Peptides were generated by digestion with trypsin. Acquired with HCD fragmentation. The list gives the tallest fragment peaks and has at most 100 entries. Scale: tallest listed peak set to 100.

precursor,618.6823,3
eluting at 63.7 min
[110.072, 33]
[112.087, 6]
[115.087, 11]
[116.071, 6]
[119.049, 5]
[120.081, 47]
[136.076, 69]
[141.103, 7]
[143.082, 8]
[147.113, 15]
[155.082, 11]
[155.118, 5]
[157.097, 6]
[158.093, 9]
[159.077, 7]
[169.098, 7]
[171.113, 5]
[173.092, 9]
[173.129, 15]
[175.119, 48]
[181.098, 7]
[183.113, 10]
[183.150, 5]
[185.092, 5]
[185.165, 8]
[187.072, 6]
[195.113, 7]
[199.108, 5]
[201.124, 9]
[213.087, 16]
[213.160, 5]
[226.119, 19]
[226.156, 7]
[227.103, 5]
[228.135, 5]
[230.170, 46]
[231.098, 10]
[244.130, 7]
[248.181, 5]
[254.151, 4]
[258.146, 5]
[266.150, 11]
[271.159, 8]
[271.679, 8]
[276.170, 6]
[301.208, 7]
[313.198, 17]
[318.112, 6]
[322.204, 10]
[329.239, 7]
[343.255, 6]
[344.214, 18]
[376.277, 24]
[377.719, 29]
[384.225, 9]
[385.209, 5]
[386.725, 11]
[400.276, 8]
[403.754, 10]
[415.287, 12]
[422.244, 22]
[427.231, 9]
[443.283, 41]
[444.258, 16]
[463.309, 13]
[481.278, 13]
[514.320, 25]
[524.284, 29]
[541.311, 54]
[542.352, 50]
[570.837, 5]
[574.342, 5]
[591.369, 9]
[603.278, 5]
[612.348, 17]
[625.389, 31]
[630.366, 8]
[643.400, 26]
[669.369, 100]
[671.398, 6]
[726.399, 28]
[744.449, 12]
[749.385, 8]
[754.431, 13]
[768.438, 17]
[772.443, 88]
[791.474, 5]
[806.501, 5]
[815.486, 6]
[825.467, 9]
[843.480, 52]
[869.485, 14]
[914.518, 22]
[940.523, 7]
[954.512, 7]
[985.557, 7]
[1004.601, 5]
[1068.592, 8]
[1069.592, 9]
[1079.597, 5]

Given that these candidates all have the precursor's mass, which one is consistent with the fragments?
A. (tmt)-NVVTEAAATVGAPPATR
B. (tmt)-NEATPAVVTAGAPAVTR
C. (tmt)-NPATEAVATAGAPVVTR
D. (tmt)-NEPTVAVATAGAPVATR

(A)
b and y ions that find a matching peak: 18 for A, 5 for B, 3 for C and 7 for D.

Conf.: firm
Labelled peaks: {"112.087": "R-NH3 immonium", "115.087": "internal AA-CO", "141.103": "internal AP-CO", "143.082": "internal AA", "155.082": "internal AT-H2O", "157.097": "internal VG", "158.093": "y1-NH3+", "169.098": "internal AP", "173.092": "internal AT", "173.129": "internal VT-CO", "175.119": "y1+", "183.113": "internal VT-H2O", "195.113": "internal PP", "201.124": "internal VT", "213.087": "internal TE-H2O", "226.119": "internal GAP", "228.135": "internal VGA", "230.170": "tag ion", "231.098": "internal TE", "244.130": "internal AAT", "258.146": "internal TVG", "266.150": "internal APP", "271.159": "y5++", "276.170": "y2+", "344.214": "b1+", "415.287": "a2+", "427.231": "y4-NH3+", "443.283": "b2+", "444.258": "y4+", "524.284": "y5-NH3+", "541.311": "y5+", "542.352": "b3+", "612.348": "y6+", "625.389": "b4-H2O+", "643.400": "b4+", "669.369": "y7+", "744.449": "a5+", "754.431": "b5-H2O+", "768.438": "y8+", "772.443": "b5+", "815.486": "a6+", "825.467": "b6-H2O+", "843.480": "b6+", "869.485": "y9+", "914.518": "b7+", "940.523": "y10+", "985.557": "b8+", "1068.592": "b9-H2O+", "1069.592": "b9-H2O+ isotope"}